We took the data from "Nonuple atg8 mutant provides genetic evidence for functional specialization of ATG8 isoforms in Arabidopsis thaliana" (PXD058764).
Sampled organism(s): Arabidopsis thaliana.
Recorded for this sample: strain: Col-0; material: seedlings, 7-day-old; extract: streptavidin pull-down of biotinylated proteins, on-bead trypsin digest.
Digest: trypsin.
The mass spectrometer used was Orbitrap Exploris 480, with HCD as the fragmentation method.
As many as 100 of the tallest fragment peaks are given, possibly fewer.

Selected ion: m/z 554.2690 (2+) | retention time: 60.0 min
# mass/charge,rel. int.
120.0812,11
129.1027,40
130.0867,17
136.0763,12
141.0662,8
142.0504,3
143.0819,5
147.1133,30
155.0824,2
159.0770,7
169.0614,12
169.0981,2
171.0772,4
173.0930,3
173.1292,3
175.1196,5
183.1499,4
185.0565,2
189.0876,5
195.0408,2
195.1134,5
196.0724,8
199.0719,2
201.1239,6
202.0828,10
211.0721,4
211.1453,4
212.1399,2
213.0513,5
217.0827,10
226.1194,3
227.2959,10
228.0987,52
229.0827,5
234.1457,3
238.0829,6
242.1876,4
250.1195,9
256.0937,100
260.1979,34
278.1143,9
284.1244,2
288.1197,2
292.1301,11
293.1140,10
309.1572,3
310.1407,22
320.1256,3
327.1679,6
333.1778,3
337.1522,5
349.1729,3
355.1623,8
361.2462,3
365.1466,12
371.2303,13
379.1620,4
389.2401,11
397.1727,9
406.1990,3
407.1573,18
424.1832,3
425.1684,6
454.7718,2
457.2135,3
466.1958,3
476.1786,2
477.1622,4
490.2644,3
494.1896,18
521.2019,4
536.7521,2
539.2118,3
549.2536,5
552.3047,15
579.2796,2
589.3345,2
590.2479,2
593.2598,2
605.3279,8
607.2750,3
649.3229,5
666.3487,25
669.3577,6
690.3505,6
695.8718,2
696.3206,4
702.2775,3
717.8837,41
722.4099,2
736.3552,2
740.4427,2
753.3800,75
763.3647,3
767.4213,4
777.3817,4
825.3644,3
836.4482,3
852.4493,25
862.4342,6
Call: (+26.02)-DNVSNYELK 80%
Peaks accounted for:
m/z 129.1027: y1-H2O
m/z 130.0867: y1-NH3
m/z 136.0763: immonium Y
m/z 142.0504: b1
m/z 147.1133: y1
m/z 202.0828: internal SN
m/z 228.0987: a2
m/z 238.0829: b2-H2O
m/z 242.1876: y2-H2O
m/z 250.1195: internal NY-CO
m/z 256.0937: b2
m/z 260.1979: y2
m/z 278.1143: internal NY
m/z 293.1140: internal YE
m/z 327.1679: a3
m/z 337.1522: b3-H2O
m/z 355.1623: b3
m/z 365.1466: internal SNY
m/z 371.2303: y3-H2O
m/z 389.2401: y3
m/z 406.1990: internal YEL
m/z 407.1573: internal NYE
m/z 424.1832: b4-H2O
m/z 425.1684: b4-NH3
m/z 494.1896: internal SNYE
m/z 539.2118: b5-NH3
m/z 552.3047: y4
m/z 649.3229: y5-NH3
m/z 666.3487: y5
m/z 702.2775: b6-NH3
m/z 736.3552: y6-NH3
m/z 753.3800: y6
m/z 852.4493: y7